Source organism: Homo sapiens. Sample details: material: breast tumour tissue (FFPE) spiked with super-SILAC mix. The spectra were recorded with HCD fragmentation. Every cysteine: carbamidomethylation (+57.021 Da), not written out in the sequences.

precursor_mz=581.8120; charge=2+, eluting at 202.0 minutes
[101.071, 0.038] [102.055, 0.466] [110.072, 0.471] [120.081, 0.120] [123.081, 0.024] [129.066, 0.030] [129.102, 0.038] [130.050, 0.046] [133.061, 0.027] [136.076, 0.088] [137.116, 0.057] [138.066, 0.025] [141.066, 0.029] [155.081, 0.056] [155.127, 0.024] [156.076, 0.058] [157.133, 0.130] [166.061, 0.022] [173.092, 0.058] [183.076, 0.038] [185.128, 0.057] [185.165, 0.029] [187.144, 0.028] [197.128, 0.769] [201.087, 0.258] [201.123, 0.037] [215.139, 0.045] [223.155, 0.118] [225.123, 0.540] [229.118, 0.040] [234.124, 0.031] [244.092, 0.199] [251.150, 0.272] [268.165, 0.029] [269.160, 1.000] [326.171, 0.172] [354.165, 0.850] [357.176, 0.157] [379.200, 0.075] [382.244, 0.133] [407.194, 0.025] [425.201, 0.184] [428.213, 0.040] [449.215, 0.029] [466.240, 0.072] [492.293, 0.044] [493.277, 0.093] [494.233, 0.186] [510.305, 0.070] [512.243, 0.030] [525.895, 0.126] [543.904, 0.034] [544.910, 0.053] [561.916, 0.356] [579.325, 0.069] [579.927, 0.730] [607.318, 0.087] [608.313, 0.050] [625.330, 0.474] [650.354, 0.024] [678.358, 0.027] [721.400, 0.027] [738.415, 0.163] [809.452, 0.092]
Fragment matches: 101.07: Q immonium, 102.06: E immonium, 110.07: H immonium, 157.13: int AI-CO, 173.09: int EA-CO, 183.08: int EA-H2O, 185.13: int AI, 197.13: a2, 201.09: int EA, 201.12: int ID-CO, 225.12: b2, 229.12: int ID, 244.09: int DQ, 251.15: y2-H2O, 269.16: y2, 326.17: a3, 354.17: b3, 357.18: int IDQ, 382.24: y3, 407.19: b4-H2O, 425.20: b4, 428.21: int AIDQ, 492.29: y4-H2O, 493.28: y4-NH3, 494.23: int DQLH, 510.31: y4, 607.32: y5-H2O, 625.33: y5, 738.42: y6, 809.45: y7
Possible peptides:
1. [-17.0265]-QLEAIDQLHL (prob. 0.99)
Formula: C52H83N13O17
Explained intensity: 73%
Taxon: Homo sapiens